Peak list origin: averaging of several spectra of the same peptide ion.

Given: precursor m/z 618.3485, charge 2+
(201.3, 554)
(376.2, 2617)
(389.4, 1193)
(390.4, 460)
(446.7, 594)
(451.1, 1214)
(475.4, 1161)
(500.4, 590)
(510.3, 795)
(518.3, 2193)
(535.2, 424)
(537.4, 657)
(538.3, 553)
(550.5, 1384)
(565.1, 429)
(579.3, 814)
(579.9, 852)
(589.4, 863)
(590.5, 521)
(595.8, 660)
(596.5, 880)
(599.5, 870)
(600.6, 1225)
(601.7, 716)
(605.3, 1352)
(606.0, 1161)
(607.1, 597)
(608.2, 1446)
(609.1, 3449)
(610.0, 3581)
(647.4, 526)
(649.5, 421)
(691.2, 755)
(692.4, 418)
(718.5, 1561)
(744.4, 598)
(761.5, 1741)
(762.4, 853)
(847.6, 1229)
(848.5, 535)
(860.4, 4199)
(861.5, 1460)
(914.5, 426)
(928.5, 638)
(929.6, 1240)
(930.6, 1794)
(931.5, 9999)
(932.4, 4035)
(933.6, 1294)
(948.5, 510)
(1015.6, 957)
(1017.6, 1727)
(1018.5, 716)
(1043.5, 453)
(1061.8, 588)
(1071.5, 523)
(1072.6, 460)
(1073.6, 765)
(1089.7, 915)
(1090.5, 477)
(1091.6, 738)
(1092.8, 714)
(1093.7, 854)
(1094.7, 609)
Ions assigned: 389.4 [y3 +TIR], 518.3 [y4 +E], 647.4 [y5 +E], 761.5 [y6 +N], 860.4 [y7 +V], 376.2 [b1 +[iTRAQ8plex]-A], 475.4 [b2 +V], 589.4 [b3 +N], 718.5 [b4 +E], 847.6 [b5 +E], 948.5 [b6 +T], 1061.8 [b7 +I], 500.4 [y4-H2O], 744.4 [y6-NH3], 930.6 [b6-H2O], 931.5 [b6-NH3], 1043.5 [b7-H2O], 609.1 [precursor-H2O²⁺], 762.4 [y6 13C], 848.5 [b5 13C], 861.5 [y7 13C], 932.4 [b6-NH3 13C]
Proposed peptide: [iTRAQ8plex]-AVNEETIR
Confidence in the match: firm, 99%
Modifications: an iTRAQ 8-plex tag on the N-terminus
Matched intensity: 54%
Bond coverage: 7 of 7
Order not shown by the fragments: none

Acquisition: Species sampled: Arabidopsis thaliana. Fragmentation was done with CID. MS2 resolution: low (0.5 m/z tolerance).